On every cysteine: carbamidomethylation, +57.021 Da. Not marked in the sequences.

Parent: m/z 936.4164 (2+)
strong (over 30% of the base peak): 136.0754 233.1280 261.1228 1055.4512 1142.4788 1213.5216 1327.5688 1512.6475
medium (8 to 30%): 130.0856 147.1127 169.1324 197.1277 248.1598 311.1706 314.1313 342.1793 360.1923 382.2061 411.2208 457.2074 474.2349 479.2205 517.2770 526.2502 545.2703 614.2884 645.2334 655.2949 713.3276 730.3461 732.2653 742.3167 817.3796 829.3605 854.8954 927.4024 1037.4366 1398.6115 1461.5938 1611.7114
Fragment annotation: y(1) 147.1127, y(2) 248.1598, y(3) 411.2208, y(4) 526.2502, y(5) 655.2949, y(6) 742.3167, y(7) 829.3605, y(9) 1055.4512, y(10) 1142.4788, y(11) 1213.5216, y(12) 1327.5688, y(13) 1398.6115, y(14) 1512.6475, y(15) 1611.7114, y(16) 2+ 854.8954, b(2) 261.1228, b(3) 360.1923, b(4) 474.2349, b(5) 545.2703, b(7) 730.3461, b(8) 817.3796, b(14) 1461.5938, y(1)-NH3 130.0856, y(9)-H2O 1037.4366, b(3)-H2O 342.1793, b(4)-NH3 457.2074, b(7)-NH3 713.3276, a(2) 233.1280, a(5) 517.2770, p-H2O 2+ 927.4024, internal PV-CO 169.1324, internal PV 197.1277, internal PVN 311.1706, internal PVNA 382.2061, internal PESSED 645.2334, imm Y 136.0754
Proposed peptide: YPVNANASPESSEDYTK, 0.99
Formula: C80H118N20O32
Intensity explained: 96%
Cleavages seen: 15 of 16
Order not shown by the fragments: P9-E10

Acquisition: Sample conditions: run type: standard. Spectra were acquired by HCD fragmentation. These are synthetic peptides, not a digest.